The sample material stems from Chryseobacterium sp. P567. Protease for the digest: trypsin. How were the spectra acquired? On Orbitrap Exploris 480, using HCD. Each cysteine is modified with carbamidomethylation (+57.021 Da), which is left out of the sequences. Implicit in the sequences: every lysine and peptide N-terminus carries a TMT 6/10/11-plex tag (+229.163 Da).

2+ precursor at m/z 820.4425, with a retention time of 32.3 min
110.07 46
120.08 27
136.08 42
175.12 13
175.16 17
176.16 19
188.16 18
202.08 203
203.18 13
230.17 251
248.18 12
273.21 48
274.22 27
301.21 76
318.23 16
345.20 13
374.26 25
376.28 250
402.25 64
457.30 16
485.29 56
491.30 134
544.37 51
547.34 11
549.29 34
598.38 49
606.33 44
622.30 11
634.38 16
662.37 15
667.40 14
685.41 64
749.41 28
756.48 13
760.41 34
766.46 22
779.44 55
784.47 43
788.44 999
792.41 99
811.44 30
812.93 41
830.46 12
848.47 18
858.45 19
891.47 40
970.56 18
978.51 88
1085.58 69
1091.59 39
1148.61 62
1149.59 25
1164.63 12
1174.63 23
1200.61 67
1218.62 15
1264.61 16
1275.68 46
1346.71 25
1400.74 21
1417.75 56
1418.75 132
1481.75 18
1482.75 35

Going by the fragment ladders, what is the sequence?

The uncharged mass of the precursor at m/z 820.4425 (2+) is 1638.870 Da.

Reading from the C-terminal end, the y series starts at water plus a proton (19.018):
y1 376.28: +357.26 = K(+229.16)
y2 491.30: +115.02 = D
y3 606.33: +115.03 = D
y4 792.41: +186.08 = W
y5 891.47: +99.06 = V
y6 978.51: +87.04 = S
y7 1091.59: +113.08 = L/I
Gap between the last y ion and the whole peptide (MH+): 548.29 = an unresolved gap

Take a proton (1.007) as the start and read the b series from the N-terminus:
b1 301.21: +300.20 = A with the terminal +229.16
b2 402.25: +101.04 = T
b3 549.29: +147.04 = M(+15.99)
b4 662.37: +113.08 = L/I
b5 749.41: +87.04 = S
b6 848.47: +99.06 = V
b8 1149.59: +301.12 = a gap (could be D + W, in either order)
b9 1264.61: +115.02 = D
What is left from the last b ion to MH+ less water: 357.26 = K(+229.16)

The peptide ATM[+15.9949]ISVWDDK is the match, with a theoretical mass of 1638.869 Da. Telling L from I takes more than these masses.

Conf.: 99%
Marked peaks: y1 at 376.28, y2 at 491.30, y3 at 606.33, y4 at 792.41, y5 at 891.47, y6 at 978.51, y7 at 1091.59, b1 at 301.21, b2 at 402.25, b3 at 549.29, b4 at 662.37, b5 at 749.41, b6 at 848.47, b8 at 1149.59, b9 at 1264.61, y8-CH4SO at 1174.63, y9-CH4SO at 1275.68, b3-CH4SO at 485.29, b4-CH4SO at 598.38, b5-CH4SO at 685.41, b6-CH4SO at 784.47, b6-H2O at 830.46, b7-CH4SO at 970.56, b8-CH4SO at 1085.58, b9-CH4SO at 1200.61, a1 at 273.21, a2 at 374.26, a4 at 634.38, p-CH4SO^2+ at 788.44, p-H2O^2+ at 811.44, cleaved tag at 230.17